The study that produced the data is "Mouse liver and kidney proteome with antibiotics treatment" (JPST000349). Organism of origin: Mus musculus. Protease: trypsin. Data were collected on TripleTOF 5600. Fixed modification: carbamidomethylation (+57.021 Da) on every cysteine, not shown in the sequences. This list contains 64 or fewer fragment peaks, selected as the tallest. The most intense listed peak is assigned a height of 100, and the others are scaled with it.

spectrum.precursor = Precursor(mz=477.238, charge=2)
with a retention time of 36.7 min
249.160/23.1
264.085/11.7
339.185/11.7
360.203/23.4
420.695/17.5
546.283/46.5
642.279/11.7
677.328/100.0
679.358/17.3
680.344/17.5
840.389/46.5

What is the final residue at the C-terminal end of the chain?
Arginine, written R.

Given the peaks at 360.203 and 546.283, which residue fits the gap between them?
The distance between the peaks is 186.080, which fits the residue mass of tryptophan (W), 186.079.

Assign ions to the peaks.
m/z 360.20: y3+ +QGR
m/z 546.28: y4+ +W
m/z 677.33: y5+ +M
m/z 840.39: y6+ +Y
m/z 420.70: y6++
m/z 249.16: a2+

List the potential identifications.
IYMWQGR
Probability correct: 99%

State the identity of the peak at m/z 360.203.
The ion y3+ gives the peak at m/z 360.203; it corresponds to the last 3 residues (QGR), charge 1+.

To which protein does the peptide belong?
Villin-like protein (Vill, Q91YD6), residues 294 to 300.

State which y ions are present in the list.
y3, y4, y5 and y6.